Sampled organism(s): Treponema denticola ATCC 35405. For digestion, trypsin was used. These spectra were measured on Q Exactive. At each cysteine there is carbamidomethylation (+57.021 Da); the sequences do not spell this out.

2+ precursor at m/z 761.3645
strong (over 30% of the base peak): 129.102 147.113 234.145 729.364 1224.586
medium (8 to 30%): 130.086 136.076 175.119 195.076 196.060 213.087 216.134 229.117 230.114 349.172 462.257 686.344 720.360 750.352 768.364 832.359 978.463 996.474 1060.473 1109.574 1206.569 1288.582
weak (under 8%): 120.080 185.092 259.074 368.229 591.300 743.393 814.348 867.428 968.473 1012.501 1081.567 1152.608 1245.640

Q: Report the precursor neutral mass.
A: 1520.714 Da, where the mass equals 2 times (m/z − 1.00728).

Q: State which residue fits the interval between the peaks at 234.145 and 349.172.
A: The difference is 115.027, which corresponds to aspartate (D), residue mass 115.027.

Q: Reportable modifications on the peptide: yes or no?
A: Yes (oxidation on M2).

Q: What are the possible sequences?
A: EM[+15.9949]GGGRLDVELDSK 0.99

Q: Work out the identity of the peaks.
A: 234.15 y_2, 129.10 y_1-18, 1224.59 b_12-64, 147.11 y_1, 729.36 precursor-64(2+), 130.09 y_1-17, 996.47 b_10-64, 349.17 y_3, 216.13 y_2-18, 768.36 b_8-64, 462.26 y_4, 1060.47 b_10, 213.09 b_2-64, 1288.58 b_12, 832.36 b_8, 229.12 internal-LD, 591.30 y_5, 867.43 b_9-64, 814.35 b_8-18, 1245.64 y_12, 259.07 b_2-18

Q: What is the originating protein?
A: Lipoprotein (TDE_2188, Q73KM9), residues 454 to 467.

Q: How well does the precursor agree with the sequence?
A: Theoretical m/z = 761.3643, thus error = +0.2 ppm.

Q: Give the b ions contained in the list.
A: b8, b10 and b12.

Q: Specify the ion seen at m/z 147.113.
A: m/z 147.113: y_1, the last residue (K), charge 1+.